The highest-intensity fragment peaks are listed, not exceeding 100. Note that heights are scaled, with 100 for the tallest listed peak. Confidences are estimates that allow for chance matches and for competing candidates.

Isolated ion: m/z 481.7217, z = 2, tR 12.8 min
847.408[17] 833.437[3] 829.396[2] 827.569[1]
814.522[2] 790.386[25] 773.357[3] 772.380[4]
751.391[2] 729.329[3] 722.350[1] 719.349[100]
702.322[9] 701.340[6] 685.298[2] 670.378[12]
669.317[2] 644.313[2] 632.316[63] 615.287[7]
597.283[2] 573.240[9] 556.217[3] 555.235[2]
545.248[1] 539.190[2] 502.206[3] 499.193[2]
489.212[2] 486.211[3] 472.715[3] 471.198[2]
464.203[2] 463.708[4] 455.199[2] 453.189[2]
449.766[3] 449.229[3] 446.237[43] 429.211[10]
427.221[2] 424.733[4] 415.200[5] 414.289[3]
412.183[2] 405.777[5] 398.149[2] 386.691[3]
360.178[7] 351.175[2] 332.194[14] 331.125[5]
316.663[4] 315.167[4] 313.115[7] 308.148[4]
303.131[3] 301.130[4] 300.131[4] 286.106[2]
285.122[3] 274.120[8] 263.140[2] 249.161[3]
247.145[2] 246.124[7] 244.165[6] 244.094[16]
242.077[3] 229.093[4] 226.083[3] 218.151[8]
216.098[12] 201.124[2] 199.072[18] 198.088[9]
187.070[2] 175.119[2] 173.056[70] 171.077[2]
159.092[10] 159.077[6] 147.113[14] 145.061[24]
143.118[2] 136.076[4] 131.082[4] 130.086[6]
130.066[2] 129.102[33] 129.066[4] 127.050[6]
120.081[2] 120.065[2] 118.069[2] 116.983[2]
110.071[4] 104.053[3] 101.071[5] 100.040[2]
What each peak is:
ion	m/z
y1 +K	147.113
y2 +A	218.151
y3 +N	332.194
y4 +N	446.237
y5 +W	632.316
y5²⁺	316.663
y6 +S	719.349
y6²⁺	360.178
y7 +A	790.386
y8 +G	847.408
b2 +N[Deamidated]G	173.056
b3 +A	244.094
b4 +S	331.125
y1-H2O	129.102
y1-NH3	130.086
y2-NH3	201.124
y3-NH3	315.167
y4-NH3	429.211
y5-NH3	615.287
y5-NH3²⁺	308.148
y6-H2O	701.340
y6-NH3	702.322
y6-H2O²⁺	351.175
y7-H2O	772.380
y7-NH3	773.357
y7-H2O²⁺	386.691
y8-H2O	829.396
y8-H2O²⁺	415.200
b3-H2O	226.083
b4-H2O	313.115
b5-H2O	499.193
a2	145.061
a3	216.098
a4	303.131
parent-H2O²⁺	472.715
internal-GA-CO	101.071
internal-GA	129.066
internal-AS-CO	131.082
internal-AS	159.077
internal-NN	229.093
internal-SW-CO	246.124
internal-SW	274.120
internal-NNA	300.131
internal-WN	301.130
internal-WNNA	486.211
internal-SWNN	502.206
imm W	159.092
Peptide matches:
* N[Deamidated]GASWNNAK (99%)
Chemical formula: C40H59N13O15
Monoisotopic mass: 961.4254 Da
Cleavages seen: 8 of 8
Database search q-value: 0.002
Taxon: Methanococcus maripaludis

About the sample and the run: The study covers Nitratidesulfovibrio vulgaris str. Hildenborough and Methanococcus maripaludis S2. Experimental condition: treatment: monoculture; material: whole cells; medium: CCMA medium, anaerobic, 37 °C; time: stationary phase. Enzymatic digestion was performed using trypsin. Fragmentation was carried out by HCD, with Orbitrap Exploris 480 as the instrument.